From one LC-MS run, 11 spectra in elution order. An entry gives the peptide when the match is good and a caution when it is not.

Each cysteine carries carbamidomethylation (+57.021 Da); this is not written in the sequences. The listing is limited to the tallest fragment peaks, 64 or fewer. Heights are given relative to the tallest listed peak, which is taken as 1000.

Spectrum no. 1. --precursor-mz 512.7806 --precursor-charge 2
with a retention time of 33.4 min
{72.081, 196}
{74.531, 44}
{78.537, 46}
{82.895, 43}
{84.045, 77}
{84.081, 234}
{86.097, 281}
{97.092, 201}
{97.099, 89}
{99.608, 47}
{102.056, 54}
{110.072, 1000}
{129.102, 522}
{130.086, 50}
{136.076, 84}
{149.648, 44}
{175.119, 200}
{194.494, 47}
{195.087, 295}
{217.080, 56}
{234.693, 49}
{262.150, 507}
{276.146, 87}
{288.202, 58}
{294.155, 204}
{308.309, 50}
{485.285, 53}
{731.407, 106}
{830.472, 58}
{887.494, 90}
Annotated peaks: {"y1": 175.119, "y2": 262.150, "y7": 731.407, "y8": 830.472, "y9": 887.494, "b2": 195.087, "b3": 294.155, "b3-H2O": 276.146, "V immonium": 72.081, "L/I immonium": 86.097, "H immonium": 110.072}
Match: HGVIVAADSR (prob. 85%)
Formula: C43H73N15O14
Measured neutral mass: 1023.547 Da
Order not fixed by the main ion series: I4-D8

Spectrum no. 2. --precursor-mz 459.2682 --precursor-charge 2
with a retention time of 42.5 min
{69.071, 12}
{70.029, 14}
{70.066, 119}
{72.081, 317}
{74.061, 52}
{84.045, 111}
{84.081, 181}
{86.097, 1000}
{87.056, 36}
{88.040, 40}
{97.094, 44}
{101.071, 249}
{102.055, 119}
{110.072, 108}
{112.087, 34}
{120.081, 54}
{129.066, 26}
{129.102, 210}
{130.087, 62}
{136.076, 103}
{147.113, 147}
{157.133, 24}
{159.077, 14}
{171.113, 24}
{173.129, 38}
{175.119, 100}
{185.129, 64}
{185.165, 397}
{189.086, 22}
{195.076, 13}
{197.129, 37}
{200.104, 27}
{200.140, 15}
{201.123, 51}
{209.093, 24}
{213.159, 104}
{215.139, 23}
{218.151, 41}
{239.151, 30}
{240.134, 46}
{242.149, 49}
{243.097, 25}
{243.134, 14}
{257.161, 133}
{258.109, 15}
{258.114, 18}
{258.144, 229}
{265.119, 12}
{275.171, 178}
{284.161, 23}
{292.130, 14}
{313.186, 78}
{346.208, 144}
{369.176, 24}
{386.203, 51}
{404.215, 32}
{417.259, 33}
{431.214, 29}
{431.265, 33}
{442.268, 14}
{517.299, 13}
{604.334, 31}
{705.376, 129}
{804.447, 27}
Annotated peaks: {"y1": 147.113, "y2": 275.171, "y3": 404.215, "y4": 517.299, "y5": 604.334, "y6": 705.376, "y7": 804.447, "b2": 213.159, "y1-H2O": 129.102, "y1-NH3": 130.087, "y2-H2O": 257.161, "y2-NH3": 258.144, "y3-H2O": 386.203, "a2": 185.165, "internal VT-CO": 173.129, "internal TS": 189.086, "internal VT": 201.123, "internal IE-CO": 215.139, "internal IE": 243.134, "internal EQ": 258.109, "internal TSIE": 431.214, "V immonium": 72.081, "T immonium": 74.061, "E-H2O immonium": 84.045, "K-NH3 immonium": 84.081, "L/I immonium": 86.097, "Q immonium": 101.071, "E immonium": 102.055}
Match: IVTSIEQK (prob. 99%)
Formula: C40H72N10O14
Measured neutral mass: 916.522 Da
Order not fixed by the main ion series: none

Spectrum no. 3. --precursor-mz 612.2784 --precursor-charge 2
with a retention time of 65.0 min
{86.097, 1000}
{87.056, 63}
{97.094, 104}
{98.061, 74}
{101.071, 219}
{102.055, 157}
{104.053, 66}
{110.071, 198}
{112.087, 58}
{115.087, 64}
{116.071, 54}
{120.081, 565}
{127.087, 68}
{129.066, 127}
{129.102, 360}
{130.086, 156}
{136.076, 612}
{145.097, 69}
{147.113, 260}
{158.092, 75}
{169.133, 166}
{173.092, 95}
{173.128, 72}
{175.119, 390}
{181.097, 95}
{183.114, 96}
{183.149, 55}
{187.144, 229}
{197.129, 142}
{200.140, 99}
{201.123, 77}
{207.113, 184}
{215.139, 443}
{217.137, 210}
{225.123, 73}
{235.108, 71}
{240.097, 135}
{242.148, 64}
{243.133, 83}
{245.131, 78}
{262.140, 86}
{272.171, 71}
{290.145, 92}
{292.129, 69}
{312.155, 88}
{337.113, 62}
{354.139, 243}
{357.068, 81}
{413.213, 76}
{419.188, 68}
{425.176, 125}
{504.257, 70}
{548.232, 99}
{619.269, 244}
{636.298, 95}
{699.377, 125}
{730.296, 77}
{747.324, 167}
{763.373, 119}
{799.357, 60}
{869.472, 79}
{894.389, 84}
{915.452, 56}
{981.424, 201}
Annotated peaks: {"y1": 175.119, "y2": 290.145, "y3": 419.188, "y4": 548.232, "y5": 619.269, "y6": 747.324, "y8": 981.424, "b2": 243.133, "y1-NH3": 158.092, "y6-NH3": 730.296, "b2-H2O": 225.123, "a1": 102.055, "a2": 215.139, "L/I immonium": 86.097, "Q immonium": 101.071, "R-NH3 immonium": 112.087, "Y immonium": 136.076}
Match: ELAYQAEEDR (prob. 95%)
Formula: C51H78N14O21
Measured neutral mass: 1222.542 Da
Order not fixed by the main ion series: E1-L2, A3-Y4

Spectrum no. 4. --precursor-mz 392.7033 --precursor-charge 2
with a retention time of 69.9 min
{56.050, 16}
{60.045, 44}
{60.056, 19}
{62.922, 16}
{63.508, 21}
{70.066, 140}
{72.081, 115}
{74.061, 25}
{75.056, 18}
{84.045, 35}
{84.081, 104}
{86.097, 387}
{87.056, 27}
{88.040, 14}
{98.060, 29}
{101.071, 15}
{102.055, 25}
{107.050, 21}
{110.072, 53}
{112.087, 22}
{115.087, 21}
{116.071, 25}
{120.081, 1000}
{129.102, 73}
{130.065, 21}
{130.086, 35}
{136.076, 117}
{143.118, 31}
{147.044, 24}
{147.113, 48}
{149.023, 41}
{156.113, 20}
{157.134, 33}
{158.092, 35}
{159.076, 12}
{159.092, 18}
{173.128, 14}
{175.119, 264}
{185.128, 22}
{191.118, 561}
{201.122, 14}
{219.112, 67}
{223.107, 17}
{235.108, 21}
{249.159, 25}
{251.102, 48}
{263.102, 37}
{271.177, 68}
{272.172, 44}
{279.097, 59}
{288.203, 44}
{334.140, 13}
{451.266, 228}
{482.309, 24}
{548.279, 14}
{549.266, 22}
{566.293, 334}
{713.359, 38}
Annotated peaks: -
Match: no reliable match
Measured neutral mass: 783.392 Da

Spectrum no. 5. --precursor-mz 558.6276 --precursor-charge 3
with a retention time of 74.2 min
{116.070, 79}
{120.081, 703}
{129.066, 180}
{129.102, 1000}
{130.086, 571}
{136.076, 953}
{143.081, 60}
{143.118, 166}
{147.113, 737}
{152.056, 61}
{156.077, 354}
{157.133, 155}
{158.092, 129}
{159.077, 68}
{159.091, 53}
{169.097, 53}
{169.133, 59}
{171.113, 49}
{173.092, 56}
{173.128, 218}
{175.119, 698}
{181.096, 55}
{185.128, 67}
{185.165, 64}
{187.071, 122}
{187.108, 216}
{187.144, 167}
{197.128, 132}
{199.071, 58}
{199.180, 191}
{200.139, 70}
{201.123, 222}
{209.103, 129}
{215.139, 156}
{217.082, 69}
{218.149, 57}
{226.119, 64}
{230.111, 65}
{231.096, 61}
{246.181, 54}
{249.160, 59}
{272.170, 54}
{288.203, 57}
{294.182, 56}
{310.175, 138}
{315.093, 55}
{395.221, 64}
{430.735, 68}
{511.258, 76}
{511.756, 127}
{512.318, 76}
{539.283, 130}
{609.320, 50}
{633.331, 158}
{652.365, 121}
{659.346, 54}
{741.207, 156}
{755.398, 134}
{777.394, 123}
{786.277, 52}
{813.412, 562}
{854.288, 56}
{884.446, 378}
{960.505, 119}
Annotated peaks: -
Match: none found
Measured neutral mass: 1672.861 Da

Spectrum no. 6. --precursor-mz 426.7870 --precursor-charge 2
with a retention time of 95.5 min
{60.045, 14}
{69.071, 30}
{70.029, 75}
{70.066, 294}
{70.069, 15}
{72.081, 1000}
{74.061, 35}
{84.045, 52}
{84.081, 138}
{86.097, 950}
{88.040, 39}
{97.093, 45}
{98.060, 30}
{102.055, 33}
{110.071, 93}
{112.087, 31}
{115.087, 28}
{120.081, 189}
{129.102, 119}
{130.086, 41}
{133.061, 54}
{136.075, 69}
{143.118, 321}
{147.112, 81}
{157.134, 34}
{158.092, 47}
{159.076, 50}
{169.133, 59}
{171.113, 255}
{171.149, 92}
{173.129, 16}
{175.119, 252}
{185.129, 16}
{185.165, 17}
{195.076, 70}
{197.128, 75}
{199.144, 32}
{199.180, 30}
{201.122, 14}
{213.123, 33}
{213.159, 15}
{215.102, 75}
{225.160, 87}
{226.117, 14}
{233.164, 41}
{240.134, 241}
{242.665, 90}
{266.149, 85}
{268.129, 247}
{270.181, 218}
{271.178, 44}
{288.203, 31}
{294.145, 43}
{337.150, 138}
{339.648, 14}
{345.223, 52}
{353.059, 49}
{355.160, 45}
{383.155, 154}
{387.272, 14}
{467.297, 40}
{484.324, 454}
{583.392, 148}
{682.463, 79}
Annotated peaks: {"y1": 175.119, "y2": 288.203, "y3": 387.272, "y4": 484.324, "y4^2": 242.665, "y5": 583.392, "y6": 682.463, "b2": 171.113, "b3": 270.181, "y1-NH3": 158.092, "y2-NH3": 271.178, "y4-NH3": 467.297, "a2": 143.118, "internal VP-CO": 169.133, "internal VV-CO": 171.149, "internal LV-CO": 185.165, "internal VP": 197.128, "internal VV": 199.144, "internal LV": 213.159, "P immonium": 70.066, "V immonium": 72.081, "L/I immonium": 86.097, "R-NH3 immonium": 112.087}
Match: GLVVPVIR (prob. 45%); else GLVVPVLR (prob. 45%)
The I/L forms fit the peaks equally well.
Measured neutral mass: 851.559 Da

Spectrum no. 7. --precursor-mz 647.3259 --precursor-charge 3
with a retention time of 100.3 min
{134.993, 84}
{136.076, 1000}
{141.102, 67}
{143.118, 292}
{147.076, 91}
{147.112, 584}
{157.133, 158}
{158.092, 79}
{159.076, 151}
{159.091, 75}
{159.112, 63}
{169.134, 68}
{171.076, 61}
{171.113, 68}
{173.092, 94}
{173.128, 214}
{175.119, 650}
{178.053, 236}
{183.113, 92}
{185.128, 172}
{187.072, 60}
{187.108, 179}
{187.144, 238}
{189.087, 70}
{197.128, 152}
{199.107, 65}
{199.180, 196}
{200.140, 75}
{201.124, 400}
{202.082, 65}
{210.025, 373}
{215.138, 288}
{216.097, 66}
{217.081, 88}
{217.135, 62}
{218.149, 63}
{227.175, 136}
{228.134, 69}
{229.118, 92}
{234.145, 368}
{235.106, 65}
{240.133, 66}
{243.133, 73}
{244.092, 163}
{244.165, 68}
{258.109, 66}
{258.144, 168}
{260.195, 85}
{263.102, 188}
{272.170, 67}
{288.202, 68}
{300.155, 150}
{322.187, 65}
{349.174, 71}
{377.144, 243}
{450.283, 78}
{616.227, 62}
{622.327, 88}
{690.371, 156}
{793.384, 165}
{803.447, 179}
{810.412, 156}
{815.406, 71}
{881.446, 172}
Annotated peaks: -
Match: no peptide assigned
Measured neutral mass: 1938.956 Da

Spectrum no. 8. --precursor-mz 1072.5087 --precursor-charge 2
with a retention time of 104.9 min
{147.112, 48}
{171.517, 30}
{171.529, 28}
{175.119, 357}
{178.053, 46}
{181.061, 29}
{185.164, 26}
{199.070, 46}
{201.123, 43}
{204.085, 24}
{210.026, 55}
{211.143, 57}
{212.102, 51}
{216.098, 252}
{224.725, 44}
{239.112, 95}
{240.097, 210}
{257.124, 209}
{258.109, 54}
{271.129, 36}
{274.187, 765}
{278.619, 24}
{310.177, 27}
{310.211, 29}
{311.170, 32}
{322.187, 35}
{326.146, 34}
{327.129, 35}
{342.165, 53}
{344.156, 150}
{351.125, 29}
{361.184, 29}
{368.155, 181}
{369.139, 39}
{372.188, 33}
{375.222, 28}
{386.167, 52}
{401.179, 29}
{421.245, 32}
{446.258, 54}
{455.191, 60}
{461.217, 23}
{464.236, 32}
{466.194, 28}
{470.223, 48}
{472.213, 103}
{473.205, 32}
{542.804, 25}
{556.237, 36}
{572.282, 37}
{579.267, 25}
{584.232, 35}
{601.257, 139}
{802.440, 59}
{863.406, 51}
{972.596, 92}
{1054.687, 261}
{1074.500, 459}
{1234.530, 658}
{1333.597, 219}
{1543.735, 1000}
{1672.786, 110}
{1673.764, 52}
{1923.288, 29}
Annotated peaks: {"y1": 175.119, "y2": 322.187, "y4": 572.282, "y6": 863.406, "y8": 1074.500, "y9": 1234.530, "y10": 1333.597, "y12": 1543.735, "y13": 1672.786, "b2": 216.098, "b3": 344.156, "b4": 472.213, "b5": 601.257, "b2-NH3": 199.070, "b3-H2O": 326.146, "b3-NH3": 327.129, "b4-NH3": 455.191, "b5-NH3": 584.232, "internal PL": 211.143, "internal PN": 212.102, "internal QE-H2O": 240.097, "internal QQ": 257.124, "internal QE": 258.109, "internal PLV": 310.211, "internal QQE-H2O": 368.155, "internal QQE": 386.167}
Match: SQQQEPLVCPNYQSYFR (prob. 90%)
Formula: C94H138N26O30S
Measured neutral mass: 2143.003 Da
Order not fixed by the main ion series: S1-Q2, P6-L7, P10-N11, Y12-Q13, S14-Y15

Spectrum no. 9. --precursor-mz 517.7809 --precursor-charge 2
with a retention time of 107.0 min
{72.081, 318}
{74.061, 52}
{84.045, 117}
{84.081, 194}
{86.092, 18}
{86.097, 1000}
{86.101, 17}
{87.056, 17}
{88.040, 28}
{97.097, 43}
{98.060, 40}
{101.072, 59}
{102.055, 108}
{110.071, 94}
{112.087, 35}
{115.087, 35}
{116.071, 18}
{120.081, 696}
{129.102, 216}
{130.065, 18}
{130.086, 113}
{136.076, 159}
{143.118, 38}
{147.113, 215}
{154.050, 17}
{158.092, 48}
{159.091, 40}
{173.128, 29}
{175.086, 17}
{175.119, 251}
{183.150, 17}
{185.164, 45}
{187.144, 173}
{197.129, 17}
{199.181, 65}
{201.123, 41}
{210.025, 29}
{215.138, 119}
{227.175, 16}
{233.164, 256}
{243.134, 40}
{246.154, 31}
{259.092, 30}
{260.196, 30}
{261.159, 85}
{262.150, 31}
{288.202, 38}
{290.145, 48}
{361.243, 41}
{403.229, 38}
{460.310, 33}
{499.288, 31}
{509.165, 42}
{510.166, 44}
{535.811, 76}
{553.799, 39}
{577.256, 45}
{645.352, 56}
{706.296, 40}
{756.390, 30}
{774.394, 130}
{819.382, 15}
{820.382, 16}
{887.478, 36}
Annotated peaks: {"y1": 175.119, "y2": 290.145, "y3": 403.229, "y5": 645.352, "y6": 774.394, "y7": 887.478, "b2": 261.159, "y1-NH3": 158.092, "y4-NH3": 499.288, "y6-H2O": 756.390, "a2": 233.164, "internal LI-CO": 199.181, "internal IE-CO": 215.138, "internal LI": 227.175, "internal IE": 243.134, "internal EE": 259.092, "E-H2O immonium": 84.045, "L/I immonium": 86.097, "D immonium": 88.040, "E immonium": 102.055, "R-NH3 immonium": 112.087, "F immonium": 120.081}
Match: FIEELIDR (prob. 30%); else FIEELLDR (prob. 30%); else FLEEILDR (prob. 30%)
The I/L forms fit the peaks equally well.
Measured neutral mass: 1033.547 Da

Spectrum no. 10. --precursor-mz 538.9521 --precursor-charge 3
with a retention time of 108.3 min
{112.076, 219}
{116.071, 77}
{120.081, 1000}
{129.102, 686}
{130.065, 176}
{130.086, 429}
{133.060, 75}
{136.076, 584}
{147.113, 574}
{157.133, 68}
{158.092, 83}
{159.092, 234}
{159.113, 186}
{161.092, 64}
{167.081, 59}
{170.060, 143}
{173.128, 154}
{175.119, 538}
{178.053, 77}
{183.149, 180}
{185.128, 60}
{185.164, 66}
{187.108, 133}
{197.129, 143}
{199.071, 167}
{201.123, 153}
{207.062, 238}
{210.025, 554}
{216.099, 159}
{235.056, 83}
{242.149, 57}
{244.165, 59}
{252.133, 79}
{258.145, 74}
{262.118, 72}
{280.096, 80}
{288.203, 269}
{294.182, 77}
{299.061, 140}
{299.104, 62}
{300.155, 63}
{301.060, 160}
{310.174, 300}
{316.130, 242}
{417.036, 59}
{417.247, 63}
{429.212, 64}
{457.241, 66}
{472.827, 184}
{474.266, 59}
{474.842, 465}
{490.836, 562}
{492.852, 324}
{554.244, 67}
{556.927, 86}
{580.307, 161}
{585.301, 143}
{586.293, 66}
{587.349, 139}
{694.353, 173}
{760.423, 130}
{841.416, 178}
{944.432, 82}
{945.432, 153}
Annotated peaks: -
Match: no peptide assigned
Measured neutral mass: 1613.834 Da

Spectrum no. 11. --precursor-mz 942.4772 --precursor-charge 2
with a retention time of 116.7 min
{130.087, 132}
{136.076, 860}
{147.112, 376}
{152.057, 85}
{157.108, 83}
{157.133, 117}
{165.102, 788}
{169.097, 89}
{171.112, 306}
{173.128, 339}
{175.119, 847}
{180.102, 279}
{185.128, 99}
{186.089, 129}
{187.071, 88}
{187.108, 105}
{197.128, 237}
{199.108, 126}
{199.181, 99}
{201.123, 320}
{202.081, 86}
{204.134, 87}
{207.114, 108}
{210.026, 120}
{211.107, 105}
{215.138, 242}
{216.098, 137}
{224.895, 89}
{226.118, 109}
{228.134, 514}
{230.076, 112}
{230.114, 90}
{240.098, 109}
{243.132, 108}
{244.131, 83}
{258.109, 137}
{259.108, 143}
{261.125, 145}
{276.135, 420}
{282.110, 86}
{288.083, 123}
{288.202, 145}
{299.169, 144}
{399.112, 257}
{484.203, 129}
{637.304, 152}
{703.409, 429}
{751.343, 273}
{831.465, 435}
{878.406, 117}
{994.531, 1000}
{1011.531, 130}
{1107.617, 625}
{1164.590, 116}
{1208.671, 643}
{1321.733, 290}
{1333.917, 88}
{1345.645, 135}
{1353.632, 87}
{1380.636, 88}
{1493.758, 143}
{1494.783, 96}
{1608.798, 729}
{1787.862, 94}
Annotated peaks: {"y1": 175.119, "y2": 288.202, "y6": 703.409, "y7": 831.465, "y8": 994.531, "y9": 1107.617, "y10": 1208.671, "y11": 1321.733, "b2": 276.135, "y1-H2O": 157.108, "b2-NH3": 259.108, "internal LT-H2O": 197.128, "internal SN": 202.081, "internal LT": 215.138, "internal QS": 216.098, "internal DGD": 288.083, "Y immonium": 136.076}
Match: FQDGDLTLYQSNTILR (prob. 99%)
Formula: C83H130N22O28
Measured neutral mass: 1882.940 Da
Order not fixed by the main ion series: F1-Q2, D3-D5, S11-I14

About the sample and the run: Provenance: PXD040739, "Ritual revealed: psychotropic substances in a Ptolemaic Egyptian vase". Pulverized pottery (25 mg) extracted with TEAB, 50% acetonitrile and acetonitrile, then C18 desalted; or digested with trypsin on S-Trap after 5% SDS lysis. LC-MS/MS on a Q Exactive Plus. Enzyme used for proteolysis: trypsin. Spectra from Q Exactive Plus, fragmentation method HCD.